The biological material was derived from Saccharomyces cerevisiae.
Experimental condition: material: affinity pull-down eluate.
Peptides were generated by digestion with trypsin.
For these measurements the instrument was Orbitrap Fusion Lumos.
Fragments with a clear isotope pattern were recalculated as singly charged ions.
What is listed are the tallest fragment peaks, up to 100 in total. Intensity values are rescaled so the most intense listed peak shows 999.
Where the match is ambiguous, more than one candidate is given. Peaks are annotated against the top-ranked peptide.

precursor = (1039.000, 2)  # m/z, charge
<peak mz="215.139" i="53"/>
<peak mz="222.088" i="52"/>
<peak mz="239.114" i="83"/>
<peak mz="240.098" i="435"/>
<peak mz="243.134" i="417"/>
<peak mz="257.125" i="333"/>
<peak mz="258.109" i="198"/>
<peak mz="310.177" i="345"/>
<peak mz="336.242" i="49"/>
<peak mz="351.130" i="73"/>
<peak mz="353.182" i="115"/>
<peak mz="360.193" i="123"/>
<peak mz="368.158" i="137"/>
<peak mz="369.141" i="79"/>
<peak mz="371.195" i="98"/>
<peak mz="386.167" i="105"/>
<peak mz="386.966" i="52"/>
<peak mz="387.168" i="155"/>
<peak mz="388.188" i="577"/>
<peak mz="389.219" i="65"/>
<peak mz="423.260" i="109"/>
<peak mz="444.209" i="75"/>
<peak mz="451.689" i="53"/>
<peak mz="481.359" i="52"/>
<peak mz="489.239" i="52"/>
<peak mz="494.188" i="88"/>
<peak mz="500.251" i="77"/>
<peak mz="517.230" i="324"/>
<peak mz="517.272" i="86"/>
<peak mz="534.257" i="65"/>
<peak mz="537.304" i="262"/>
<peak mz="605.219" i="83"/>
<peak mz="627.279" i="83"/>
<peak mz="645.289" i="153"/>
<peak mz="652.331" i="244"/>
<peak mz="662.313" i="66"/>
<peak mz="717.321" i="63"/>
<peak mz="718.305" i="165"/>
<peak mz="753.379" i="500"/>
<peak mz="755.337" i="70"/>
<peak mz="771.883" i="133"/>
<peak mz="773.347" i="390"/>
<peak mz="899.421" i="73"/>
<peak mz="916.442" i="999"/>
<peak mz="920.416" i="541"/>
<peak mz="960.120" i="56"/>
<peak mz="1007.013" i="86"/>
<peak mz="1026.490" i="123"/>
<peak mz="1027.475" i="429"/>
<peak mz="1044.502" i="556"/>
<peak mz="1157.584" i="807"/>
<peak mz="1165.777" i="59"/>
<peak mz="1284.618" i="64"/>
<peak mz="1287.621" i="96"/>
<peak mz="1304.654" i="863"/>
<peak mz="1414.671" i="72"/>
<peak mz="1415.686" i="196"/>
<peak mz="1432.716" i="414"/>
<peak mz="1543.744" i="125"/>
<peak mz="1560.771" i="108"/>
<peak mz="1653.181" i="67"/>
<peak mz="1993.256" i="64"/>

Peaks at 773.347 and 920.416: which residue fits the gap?
The observed gap, 147.069, agrees with the residue mass of phenylalanine (F), 147.068.

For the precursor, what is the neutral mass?
Multiplying (m/z − 1.00728) by 2 gives a neutral mass of 2075.985 Da.

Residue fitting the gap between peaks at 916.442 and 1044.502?
The spacing of 128.060 matches glutamine (Q), whose residue mass is 128.059.

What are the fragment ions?
310.177: y2 +YK | 423.260: y3 +L | 537.304: y4 +N | 652.331: y5 +D | 753.379: y6 +T | 916.442: y7 +Y | 1044.502: y8 +Q | 1157.584: y9 +L | 1304.654: y10 +F | 1432.716: y11 +Q | 1560.771: y12 +Q | 388.188: b3 +(-17.03)-QYL | 517.230: b4 +E | 645.289: b5 +Q | 773.347: b6 +Q | 920.416: b7 +F | 899.421: y7-17 | 1026.490: y8-18 | 1027.475: y8-17 | 1287.621: y10-17 | 1415.686: y11-17 | 1543.744: y12-17 | 771.883: y12-18^2 | 627.279: b5-18 | 755.337: b6-18 | 360.193: a3 | 489.239: a4 | 215.139: int(LE-28) | 240.098: int(EQ-18) | 243.134: int(LE) | 257.125: int(QQ) | 258.109: int(EQ) | 353.182: int(LEQ-18) | 368.158: int(EQQ-18) | 371.195: int(LEQ) | 386.167: int(EQQ) | 389.219: int(QFL) | 444.209: int(TDNL) | 494.188: int(YTDN) | 534.257: int(YLEQ)

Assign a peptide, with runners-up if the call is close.
* (-17.03)-QYLEQQFLQYTDNLYK (confidence 0.99)

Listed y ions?
y2, y3, y4, y5, y6, y7, y8, y9, y10, y11 and y12.

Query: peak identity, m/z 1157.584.
m/z 1157.584, ion y9, the last 9 residues (LQYTDNLYK), charge 1+.